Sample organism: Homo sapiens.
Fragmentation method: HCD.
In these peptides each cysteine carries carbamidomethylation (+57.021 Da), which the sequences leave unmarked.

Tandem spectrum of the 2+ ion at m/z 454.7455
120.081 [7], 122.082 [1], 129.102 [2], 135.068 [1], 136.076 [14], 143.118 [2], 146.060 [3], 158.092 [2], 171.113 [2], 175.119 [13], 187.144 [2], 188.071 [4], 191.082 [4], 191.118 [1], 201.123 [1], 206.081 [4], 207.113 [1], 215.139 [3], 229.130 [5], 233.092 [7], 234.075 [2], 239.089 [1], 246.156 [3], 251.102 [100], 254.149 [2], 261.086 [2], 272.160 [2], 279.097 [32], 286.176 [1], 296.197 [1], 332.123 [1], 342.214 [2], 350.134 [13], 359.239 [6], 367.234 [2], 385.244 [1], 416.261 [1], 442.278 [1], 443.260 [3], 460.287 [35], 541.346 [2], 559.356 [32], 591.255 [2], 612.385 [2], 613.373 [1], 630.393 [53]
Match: DYAVTLAR
How sure: secure
Mods: none
Chemical formula: C40H65N11O13
Precursor error: +0.1 ppm
Share of listed intensity explained: 88%
Backbone bonds with an ion: 6 of 7
Order not fixed by the main ion series: D1-Y2
Peak identities: 136.076 is immonium Y, 143.118 is int AV-28, 158.092 is y1-17, 171.113 is int AV, 175.119 is y1, 187.144 is int TL-28, 201.123 is int VT, 215.139 is int TL, 229.130 is y2-17, 246.156 is y2, 251.102 is a2, 254.149 is int AVT-18, 261.086 is b2-18, 272.160 is int AVT, 279.097 is b2, 286.176 is int TLA, 332.123 is b3-18, 342.214 is y3-17, 350.134 is b3, 359.239 is y3, 385.244 is int AVTL, 442.278 is y4-18, 443.260 is y4-17, 460.287 is y4, 541.346 is y5-18, 559.356 is y5, 612.385 is y6-18, 630.393 is y6